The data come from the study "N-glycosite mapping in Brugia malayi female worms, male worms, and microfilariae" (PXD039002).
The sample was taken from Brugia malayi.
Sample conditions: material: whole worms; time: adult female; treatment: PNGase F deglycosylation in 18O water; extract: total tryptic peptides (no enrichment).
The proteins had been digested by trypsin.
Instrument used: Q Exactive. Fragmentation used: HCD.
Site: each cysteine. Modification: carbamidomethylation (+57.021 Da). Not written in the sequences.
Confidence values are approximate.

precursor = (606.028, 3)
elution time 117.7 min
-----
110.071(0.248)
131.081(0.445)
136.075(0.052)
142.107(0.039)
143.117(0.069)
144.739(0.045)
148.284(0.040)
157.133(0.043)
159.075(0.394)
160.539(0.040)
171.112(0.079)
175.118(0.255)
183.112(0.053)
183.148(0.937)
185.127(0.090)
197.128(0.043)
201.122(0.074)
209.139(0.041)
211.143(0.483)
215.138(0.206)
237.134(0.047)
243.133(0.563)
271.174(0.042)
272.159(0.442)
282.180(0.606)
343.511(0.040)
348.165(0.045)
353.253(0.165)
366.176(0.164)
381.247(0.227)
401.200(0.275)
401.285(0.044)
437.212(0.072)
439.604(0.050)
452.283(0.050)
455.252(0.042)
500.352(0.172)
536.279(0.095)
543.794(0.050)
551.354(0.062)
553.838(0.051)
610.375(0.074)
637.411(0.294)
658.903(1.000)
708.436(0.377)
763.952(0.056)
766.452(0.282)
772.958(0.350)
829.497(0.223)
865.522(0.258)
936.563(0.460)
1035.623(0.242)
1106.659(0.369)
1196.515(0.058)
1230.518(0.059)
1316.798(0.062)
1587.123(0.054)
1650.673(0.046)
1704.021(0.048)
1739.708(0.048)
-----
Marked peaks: 175.118 (y1), 401.285 (y3), 500.352 (y4), 637.411 (y5), 766.452 (y6), 865.522 (y7), 936.563 (y8), 1035.623 (y9), 1106.659 (y10), 553.838 (y10(2+)), 610.375 (y11(2+)), 1316.798 (y12), 658.903 (y12(2+)), 708.436 (y13(2+)), 772.958 (y14(2+)), 829.497 (y15(2+)), 159.075 (b2), 272.159 (b3), 401.200 (b4), 271.174 (y2-17), 763.952 (y14-18(2+)), 131.081 (a2), 143.117 (internal-AV-28), 157.133 (internal-AI-28), 171.112 (internal-AV), 183.148 (internal-PI-28), 185.127 (internal-AI), 197.128 (internal-VP), 209.139 (internal-HV-28), 211.143 (internal-PI), 215.138 (internal-IE-28), 237.134 (internal-HV), 243.133 (internal-IE), 282.180 (internal-PIA), 348.165 (internal-VEH-18), 366.176 (internal-VEH), 381.247 (internal-VPIA), 437.212 (internal-AVEH), 452.283 (internal-PIAVA), 551.354 (internal-PIAVAV), 110.071 (imm(H))
Proposed peptides:
  SAIEVPIAVAVEHVILR (confident)
Theoretical neutral mass: 1815.0618 Da | Explained intensity: 90% | Backbone bonds with an ion: 14 of 16 | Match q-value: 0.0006 | Precursor neutral mass: 1815.062 Da | Residues the ladder does not order: S1-A2